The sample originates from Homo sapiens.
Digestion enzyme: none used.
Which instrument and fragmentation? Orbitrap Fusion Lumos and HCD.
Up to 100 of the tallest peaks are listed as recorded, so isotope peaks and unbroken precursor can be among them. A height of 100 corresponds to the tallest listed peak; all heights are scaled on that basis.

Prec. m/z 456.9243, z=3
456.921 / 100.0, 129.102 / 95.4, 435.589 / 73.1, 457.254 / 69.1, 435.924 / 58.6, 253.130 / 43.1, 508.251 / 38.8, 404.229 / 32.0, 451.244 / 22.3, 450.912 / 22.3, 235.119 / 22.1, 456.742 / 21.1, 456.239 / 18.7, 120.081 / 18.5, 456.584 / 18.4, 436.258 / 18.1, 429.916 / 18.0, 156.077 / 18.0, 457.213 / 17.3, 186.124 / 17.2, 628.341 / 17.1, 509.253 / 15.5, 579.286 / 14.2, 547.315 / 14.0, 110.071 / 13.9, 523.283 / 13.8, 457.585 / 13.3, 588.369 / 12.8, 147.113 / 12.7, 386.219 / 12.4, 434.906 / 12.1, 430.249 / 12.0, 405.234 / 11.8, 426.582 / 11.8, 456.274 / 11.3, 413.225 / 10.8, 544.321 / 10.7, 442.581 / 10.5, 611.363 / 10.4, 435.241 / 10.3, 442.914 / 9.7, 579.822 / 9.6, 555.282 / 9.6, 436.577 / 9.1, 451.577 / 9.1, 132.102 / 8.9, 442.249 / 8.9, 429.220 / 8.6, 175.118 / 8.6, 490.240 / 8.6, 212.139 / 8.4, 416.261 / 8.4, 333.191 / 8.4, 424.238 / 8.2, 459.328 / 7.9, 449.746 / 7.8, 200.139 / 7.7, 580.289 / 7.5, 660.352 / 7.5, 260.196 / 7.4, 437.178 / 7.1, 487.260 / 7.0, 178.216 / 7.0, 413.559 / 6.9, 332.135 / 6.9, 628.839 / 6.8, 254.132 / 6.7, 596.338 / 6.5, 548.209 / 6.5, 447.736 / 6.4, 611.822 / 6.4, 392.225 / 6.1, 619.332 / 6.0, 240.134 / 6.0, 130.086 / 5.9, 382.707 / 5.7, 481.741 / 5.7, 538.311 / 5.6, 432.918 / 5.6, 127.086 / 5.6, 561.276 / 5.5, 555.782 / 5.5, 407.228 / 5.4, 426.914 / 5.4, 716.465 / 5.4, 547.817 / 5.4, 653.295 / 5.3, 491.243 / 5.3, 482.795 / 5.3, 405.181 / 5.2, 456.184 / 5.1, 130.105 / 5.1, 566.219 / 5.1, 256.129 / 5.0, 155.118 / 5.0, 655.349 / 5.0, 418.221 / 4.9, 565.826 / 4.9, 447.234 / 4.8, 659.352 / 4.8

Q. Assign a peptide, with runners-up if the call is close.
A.
  M(ox)KETFKEKAKL - 0.99

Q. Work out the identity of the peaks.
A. 132.102 [y1 +L]; 260.196 [y2 +K]; 459.328 [y4 +KA]; 588.369 [y5 +E]; 716.465 [y6 +K]; 482.795 [y8 2+ +TF]; 547.315 [y9 2+ +E]; 611.363 [y10 2+ +K]; 405.181 [b3 +M(ox)KE]; 653.295 [b5 +TF]; 555.282 [b9 2+]; 619.332 [b10 2+ +K]; 538.311 [y9-H2O 2+]; 212.139 [b2-CH4SO]; 435.589 [p-CH4SO 3+]; 451.244 [p-NH3 3+]; 456.921 [p 3+]; 120.081 [Imm-F]; 435.924 [p-CH4SO 3+ M+1]; 436.258 [p-CH4SO 3+ M+2]; 451.577 [p-NH3 3+ M+1]; 457.254 [p 3+ M+1]; 457.585 [p 3+ M+2]; 547.817 [y9 2+ M+1]; 555.782 [b9 2+ M+1]

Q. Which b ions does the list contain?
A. b3, b5, b9 and b10.